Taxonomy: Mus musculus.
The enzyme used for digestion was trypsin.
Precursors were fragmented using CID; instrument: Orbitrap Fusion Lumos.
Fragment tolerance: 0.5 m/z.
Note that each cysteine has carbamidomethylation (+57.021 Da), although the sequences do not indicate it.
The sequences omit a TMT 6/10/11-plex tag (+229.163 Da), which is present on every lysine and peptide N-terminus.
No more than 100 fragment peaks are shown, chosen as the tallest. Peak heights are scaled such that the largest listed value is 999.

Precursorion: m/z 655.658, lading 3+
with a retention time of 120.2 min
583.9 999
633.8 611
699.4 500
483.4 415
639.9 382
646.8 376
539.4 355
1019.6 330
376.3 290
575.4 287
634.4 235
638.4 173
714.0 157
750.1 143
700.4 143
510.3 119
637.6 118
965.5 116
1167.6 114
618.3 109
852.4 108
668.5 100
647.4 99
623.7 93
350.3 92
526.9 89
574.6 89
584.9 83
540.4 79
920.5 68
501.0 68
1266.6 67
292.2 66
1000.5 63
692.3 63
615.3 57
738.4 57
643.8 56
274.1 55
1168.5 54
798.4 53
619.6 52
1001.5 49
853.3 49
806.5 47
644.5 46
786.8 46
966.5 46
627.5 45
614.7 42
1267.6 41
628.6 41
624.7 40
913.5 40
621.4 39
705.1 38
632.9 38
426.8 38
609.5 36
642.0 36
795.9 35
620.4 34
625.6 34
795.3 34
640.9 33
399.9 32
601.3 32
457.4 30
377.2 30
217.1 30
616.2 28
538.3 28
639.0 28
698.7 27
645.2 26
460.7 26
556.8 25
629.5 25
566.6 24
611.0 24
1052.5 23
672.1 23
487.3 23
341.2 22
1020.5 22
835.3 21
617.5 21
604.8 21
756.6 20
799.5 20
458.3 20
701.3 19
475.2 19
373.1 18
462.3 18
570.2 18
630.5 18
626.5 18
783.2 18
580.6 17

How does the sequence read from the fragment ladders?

A neutral mass of 1963.952 Da follows from the precursor at m/z 655.658 with charge 3+.

Reading from the C-terminal end, the y series starts at water plus a proton (19.018):
y1 376.3: +357.3 = K(+229.16)
y2 539.4: +163.1 = Y
y3 699.4: +160.0 = C(+57.02)
y4 798.4: +99.0 = V
y5 913.5: +115.1 = D
y6 1000.5: +87.0 = S
Last y ion to whole peptide (MH+): 964.5 = an open gap

The b series is read from the N-terminus and starts from a proton (1.007):
b 738.4: +737.4 = an open gap
b 852.4: +114.0 = N
b 965.5: +113.1 = L/I
b 1052.5: +87.0 = S
b 1167.6: +115.1 = D
b 1266.6: +99.0 = V
The gap from the last b ion to the whole peptide (MH+, less water) is 680.3, which corresponds to an open gap

The steps fix <737.4>NLSDVCYK, where a mass stands for residues that they leave open. Read L as L or I.

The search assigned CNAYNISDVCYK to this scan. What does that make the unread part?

Gap 737.4 -> (tmt)-C(cam)NAY (737.337)
The whole peptide comes to 1963.954 Da, against 1963.952 measured.

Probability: 99%
Identified fragments:
* 350.3 = y3++
* 376.3 = y1
* 377.2 = y1 isotope
* 483.4 = b6++
* 526.9 = b7++
* 539.4 = y2
* 540.4 = y2 isotope
* 575.4 = b8-H2O++ or b3
* 583.9 = b8++
* 633.8 = b9++
* 699.4 = y3
* 700.4 = y3 isotope
* 714.0 = b10++
* 738.4 = b4
* 795.3 = b11++
* 798.4 = y4
* 799.5 = y4 isotope
* 852.4 = b5
* 853.3 = b5 isotope
* 913.5 = y5
* 965.5 = b6
* 966.5 = b6 isotope
* 1000.5 = y6
* 1001.5 = y6 isotope
* 1052.5 = b7
* 1167.6 = b8
* 1168.5 = b8 isotope
* 1266.6 = b9
* 1267.6 = b9 isotope